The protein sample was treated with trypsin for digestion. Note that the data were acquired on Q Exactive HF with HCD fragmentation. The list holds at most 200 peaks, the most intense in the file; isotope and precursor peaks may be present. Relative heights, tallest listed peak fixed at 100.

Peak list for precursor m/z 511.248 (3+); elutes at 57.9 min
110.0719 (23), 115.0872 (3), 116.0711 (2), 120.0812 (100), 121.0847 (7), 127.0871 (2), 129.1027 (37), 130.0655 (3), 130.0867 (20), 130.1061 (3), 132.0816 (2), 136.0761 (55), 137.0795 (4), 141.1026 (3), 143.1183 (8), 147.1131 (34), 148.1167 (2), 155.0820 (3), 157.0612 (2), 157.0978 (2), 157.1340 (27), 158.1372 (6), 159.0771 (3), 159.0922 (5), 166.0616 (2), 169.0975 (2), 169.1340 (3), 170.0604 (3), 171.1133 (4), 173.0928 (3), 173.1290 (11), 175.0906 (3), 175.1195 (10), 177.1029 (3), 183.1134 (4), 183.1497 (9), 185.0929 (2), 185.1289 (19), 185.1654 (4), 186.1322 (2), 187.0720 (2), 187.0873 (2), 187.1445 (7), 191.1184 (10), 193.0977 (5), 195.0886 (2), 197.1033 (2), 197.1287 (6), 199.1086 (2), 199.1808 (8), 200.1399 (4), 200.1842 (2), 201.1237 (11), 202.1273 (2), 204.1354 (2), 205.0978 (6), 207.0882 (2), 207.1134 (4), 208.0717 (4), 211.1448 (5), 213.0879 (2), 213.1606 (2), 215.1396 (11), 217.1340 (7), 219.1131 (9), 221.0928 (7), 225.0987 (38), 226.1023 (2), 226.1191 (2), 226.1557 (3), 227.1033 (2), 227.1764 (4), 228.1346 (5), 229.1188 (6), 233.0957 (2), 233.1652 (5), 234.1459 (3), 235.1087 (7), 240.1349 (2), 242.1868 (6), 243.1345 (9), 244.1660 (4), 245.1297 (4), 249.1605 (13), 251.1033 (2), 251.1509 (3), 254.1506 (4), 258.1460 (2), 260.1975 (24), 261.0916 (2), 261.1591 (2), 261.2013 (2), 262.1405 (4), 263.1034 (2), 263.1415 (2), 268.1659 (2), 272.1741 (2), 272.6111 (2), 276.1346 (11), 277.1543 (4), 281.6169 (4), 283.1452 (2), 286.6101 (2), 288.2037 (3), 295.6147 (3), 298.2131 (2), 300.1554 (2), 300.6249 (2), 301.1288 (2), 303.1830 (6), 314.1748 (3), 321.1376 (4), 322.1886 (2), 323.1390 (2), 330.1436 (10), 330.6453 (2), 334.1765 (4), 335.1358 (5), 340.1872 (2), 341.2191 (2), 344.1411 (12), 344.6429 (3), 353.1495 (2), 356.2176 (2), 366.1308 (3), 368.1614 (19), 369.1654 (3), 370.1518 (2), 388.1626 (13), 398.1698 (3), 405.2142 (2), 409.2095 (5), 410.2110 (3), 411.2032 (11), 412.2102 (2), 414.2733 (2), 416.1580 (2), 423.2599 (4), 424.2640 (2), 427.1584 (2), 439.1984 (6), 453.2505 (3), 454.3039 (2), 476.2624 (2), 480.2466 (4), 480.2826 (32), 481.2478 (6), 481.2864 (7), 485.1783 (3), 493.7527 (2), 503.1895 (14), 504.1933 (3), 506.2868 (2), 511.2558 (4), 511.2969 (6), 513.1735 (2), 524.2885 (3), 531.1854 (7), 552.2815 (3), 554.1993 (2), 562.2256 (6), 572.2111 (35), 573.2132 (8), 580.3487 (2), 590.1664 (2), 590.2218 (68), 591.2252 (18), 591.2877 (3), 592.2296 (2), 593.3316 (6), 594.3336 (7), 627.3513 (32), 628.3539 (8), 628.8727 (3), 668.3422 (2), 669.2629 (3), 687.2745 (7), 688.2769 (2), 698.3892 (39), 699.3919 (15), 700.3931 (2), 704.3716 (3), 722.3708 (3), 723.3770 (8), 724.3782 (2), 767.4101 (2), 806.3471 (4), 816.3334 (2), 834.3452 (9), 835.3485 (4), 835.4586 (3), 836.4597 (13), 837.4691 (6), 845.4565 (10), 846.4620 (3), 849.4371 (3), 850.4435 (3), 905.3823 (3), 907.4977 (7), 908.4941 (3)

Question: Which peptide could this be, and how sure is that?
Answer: SHYDSPFAFGYLK (almost certain, 99%)

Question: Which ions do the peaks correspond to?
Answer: y1 = 147.1131 | y2 = 260.1975 | y3 = 423.2599 | y4 = 480.2826 | y5 = 627.3513 | y6 = 698.3892 | y7 = 845.4565 | b2 = 225.0987 | b3 = 388.1626 | b4 = 503.1895 | b5 = 590.2218 | b5^2 = 295.6147 | b6 = 687.2745 | b6^2 = 344.1411 | b7 = 834.3452 | b8 = 905.3823 | y1-18 = 129.1027 | y1-17 = 130.0867 | y2-18 = 242.1868 | b2-18 = 207.0882 | b3-18 = 370.1518 | b4-18 = 485.1783 | b5-18 = 572.2111 | b5-18^2 = 286.6101 | b6-18 = 669.2629 | b6-18^2 = 335.1358 | b7-18 = 816.3334 | a2 = 197.1033 | a5 = 562.2256 | a7 = 806.3471 | int(SP-28) = 157.0978 | int(FG-28) = 177.1029 | int(SP) = 185.0929 | int(FA-28) = 191.1184 | int(GY-28) = 193.0977 | int(FG) = 205.0978 | int(PF-28) = 217.1340 | int(FA) = 219.1131 | int(GY) = 221.0928 | int(PF) = 245.1297 | int(YL-28) = 249.1605 | int(AFG) = 276.1346 | int(YL) = 277.1543 | int(HY) = 301.1288 | int(GYL) = 334.1765 | int(YDS) = 366.1308 | int(FGY) = 368.1614 | int(HYD) = 416.1580 | int(AFGY) = 439.1984 | int(FGYL) = 481.2478 | Imm-H = 110.0719 | Imm-F = 120.0812 | Imm-Y = 136.0761 | Imm-F M+1 = 121.0847 | y1-18 M+1 = 130.1061 | Imm-Y M+1 = 137.0795 | y1 M+1 = 148.1167 | b2 M+1 = 226.1023 | y2 M+1 = 261.2013 | b6^2 M+1 = 344.6429 | int(FGY) M+1 = 369.1654 | y3 M+1 = 424.2640 | y4 M+1 = 481.2864 | b4 M+1 = 504.1933 | b5-18 M+1 = 573.2132 | b5 M+1 = 591.2252 | b5 M+2 = 592.2296 | y5 M+1 = 628.3539 | b6 M+1 = 688.2769 | y6 M+1 = 699.3919 | y6 M+2 = 700.3931 | b7 M+1 = 835.3485 | y7 M+1 = 846.4620

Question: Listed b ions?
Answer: b2, b3, b4, b5, b6, b7 and b8.